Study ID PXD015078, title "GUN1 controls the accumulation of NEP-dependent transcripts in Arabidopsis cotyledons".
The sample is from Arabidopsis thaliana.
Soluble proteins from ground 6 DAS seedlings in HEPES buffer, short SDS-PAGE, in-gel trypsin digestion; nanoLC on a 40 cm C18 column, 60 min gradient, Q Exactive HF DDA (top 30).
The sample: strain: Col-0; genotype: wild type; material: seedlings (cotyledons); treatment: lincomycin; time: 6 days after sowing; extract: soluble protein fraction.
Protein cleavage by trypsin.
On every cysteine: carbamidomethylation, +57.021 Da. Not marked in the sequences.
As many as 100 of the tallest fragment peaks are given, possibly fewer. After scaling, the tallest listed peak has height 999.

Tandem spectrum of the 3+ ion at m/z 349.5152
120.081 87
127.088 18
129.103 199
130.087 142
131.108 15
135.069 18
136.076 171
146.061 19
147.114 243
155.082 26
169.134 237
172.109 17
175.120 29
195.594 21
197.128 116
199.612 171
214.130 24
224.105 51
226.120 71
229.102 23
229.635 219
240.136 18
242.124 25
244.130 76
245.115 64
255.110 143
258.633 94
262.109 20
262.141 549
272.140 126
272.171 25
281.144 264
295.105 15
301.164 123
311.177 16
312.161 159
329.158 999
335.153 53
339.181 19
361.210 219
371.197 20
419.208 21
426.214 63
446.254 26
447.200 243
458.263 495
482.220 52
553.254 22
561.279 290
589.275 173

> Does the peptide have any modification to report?
None.

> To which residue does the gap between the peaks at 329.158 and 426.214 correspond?
The residue matching the gap of 97.056 is proline (P), residue mass 97.053.

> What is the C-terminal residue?
Lysine (K)

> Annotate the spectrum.
147.114 = y1, 262.141 = y2, 361.210 = y3, 458.263 = y4, 229.635 = y4++, 272.140 = b2, 329.158 = b3, 426.214 = b4, 589.275 = b5, 129.103 = y1-H2O, 130.087 = y1-NH3, 244.130 = y2-H2O, 245.115 = y2-NH3, 255.110 = b2-NH3, 335.153 = b6-NH3++, 301.164 = a3, 561.279 = a5, 127.088 = int GP-CO, 155.082 = int GP, 169.134 = int PV-CO, 197.128 = int PV, 214.130 = int RG, 136.076 = imm. Y

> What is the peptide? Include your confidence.
1) DRGPYPVDK (very high)

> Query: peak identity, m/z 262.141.
m/z 262.141 corresponds to y2, i.e. the last 2 residues (DK), charge 1+.